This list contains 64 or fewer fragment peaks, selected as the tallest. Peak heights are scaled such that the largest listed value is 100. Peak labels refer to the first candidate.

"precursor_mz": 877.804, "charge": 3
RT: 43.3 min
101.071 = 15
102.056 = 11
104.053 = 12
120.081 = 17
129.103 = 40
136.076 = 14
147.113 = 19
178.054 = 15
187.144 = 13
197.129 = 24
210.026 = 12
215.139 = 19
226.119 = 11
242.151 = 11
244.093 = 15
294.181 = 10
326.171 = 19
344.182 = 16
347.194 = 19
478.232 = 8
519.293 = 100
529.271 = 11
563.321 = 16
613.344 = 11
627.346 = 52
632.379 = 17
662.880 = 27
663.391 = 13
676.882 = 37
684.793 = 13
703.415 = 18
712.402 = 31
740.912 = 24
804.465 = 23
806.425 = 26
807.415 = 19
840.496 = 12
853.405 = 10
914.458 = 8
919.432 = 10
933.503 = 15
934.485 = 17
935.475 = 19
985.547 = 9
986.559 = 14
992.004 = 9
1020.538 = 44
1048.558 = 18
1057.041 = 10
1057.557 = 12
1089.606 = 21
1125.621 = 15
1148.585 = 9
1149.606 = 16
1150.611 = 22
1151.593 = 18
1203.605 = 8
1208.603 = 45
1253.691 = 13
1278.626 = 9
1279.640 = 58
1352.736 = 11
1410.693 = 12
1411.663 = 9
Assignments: {"147.113": "y1", "294.181": "y2", "519.293": "y5", "632.379": "y6", "703.415": "y7", "804.465": "y8", "933.503": "y9", "1020.538": "y10", "1151.593": "y11", "1208.603": "y12", "1279.640": "y13", "840.496": "b7", "1125.621": "b10", "563.321": "b10++", "1253.691": "b11", "627.346": "b11++", "1352.736": "b12", "676.882": "b12++", "712.402": "b13++", "740.912": "b14++", "806.425": "b15++", "914.458": "b17++", "1057.041": "b20++", "129.103": "y1-H2O", "226.119": "b2-H2O", "326.171": "b3-NH3", "992.004": "b19-NH3++", "244.093": "internal DQ", "101.071": "Q immonium", "102.056": "E immonium", "104.053": "M immonium", "120.081": "F immonium"}
Interpretation: KDVDRIIGLDQVAGMSETALPGAFK, 99%
Chemical formula: C115H191N31O37S; Theoretical neutral mass: 2630.3738 Da; Backbone bonds with an ion: 14 of 24; Protein: Myosin-9 (MYH9, P35579); Organism: Homo sapiens; Neutral mass: 2630.390 Da

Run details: The sample was taken from Homo sapiens. The sample: strain: HUVEC; material: endothelial cell lysate immunoprecipitate; treatment: untreated; time: 0 min; method: nanoLC-MS/MS Q Exactive, label-free DDA. Tandem mass spectra were obtained by HCD.